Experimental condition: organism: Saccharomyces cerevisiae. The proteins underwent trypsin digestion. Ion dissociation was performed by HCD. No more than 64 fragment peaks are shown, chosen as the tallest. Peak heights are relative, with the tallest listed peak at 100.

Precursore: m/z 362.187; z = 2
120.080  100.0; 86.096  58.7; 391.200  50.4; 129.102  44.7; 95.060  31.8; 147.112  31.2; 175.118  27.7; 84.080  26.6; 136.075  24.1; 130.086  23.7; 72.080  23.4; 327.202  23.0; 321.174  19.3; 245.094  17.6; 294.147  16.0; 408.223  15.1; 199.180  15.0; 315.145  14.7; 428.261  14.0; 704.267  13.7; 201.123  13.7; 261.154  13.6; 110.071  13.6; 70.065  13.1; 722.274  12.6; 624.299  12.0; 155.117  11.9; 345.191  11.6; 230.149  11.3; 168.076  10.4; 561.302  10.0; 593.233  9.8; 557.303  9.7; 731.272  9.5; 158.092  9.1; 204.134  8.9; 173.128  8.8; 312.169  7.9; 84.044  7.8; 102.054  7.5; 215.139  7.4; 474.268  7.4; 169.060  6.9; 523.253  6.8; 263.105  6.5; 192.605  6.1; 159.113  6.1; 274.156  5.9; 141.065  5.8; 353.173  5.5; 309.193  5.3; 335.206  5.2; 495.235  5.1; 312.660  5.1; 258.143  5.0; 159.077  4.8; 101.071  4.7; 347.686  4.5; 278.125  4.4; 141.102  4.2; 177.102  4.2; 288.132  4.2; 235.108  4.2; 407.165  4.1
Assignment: VTDFGGK (99%)
Molecular formula: C32H50N8O11 | Calculated monoisotopic mass: 722.3599 Da | Cleavages seen: 6 of 6 | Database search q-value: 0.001 | Residues whose order the peaks leave open: none
Marked peaks: 147.11 [y1], 204.13 [y2], 261.15 [y3], 408.22 [y4], 523.25 [y5], 624.30 [y6], 201.12 [b2], 129.10 [y1-H2O], 130.09 [y1-NH3], 391.20 [y4-NH3], 173.13 [a2], 72.08 [V immonium], 84.08 [K-NH3 immonium], 120.08 [F immonium]